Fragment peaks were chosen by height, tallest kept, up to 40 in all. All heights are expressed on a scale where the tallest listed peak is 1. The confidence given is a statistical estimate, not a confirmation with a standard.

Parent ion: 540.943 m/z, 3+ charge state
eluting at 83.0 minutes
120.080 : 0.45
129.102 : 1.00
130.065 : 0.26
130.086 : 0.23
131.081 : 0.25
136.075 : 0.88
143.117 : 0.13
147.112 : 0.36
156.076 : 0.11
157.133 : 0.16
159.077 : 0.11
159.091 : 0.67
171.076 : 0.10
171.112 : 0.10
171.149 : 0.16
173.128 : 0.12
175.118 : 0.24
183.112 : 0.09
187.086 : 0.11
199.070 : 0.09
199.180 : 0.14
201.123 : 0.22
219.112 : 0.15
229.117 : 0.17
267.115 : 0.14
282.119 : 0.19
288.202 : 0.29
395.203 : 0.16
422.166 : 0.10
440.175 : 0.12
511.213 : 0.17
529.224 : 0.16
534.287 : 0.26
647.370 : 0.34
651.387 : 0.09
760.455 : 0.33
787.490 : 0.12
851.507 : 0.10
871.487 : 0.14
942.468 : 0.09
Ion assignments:
m/z 147.112: y1
m/z 534.287: y5
m/z 647.370: y6
m/z 760.455: y7
m/z 129.102: y1-H2O
m/z 130.086: y1-NH3
m/z 871.487: y8-NH3
m/z 199.070: b2-H2O
m/z 529.224: b6-H2O
m/z 159.091: imm. W
What it could be:
- ESGTTAWQLINSSVK, highly likely, 90%
PTMs: none
Formula: C70H113N19O25
Calculated monoisotopic mass: 1619.8155 Da
Matched intensity: 40%
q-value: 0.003
Source protein: Titin (Ttn, A2ASS6)
Position in protein: 30571-30585
Taxon: Mus musculus
Order taken from the database: E1-Q8, N11-V14

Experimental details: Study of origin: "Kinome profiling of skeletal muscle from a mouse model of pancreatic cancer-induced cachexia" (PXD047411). The sample was prepared from Mus musculus. Recorded for this sample: strain: C57BL/6J; material: quadriceps muscle; extract: multiplexed kinase inhibitor bead enrichment. Proteins were digested with trypsin. The instrument was Q Exactive HF, and the fragmentation method was HCD.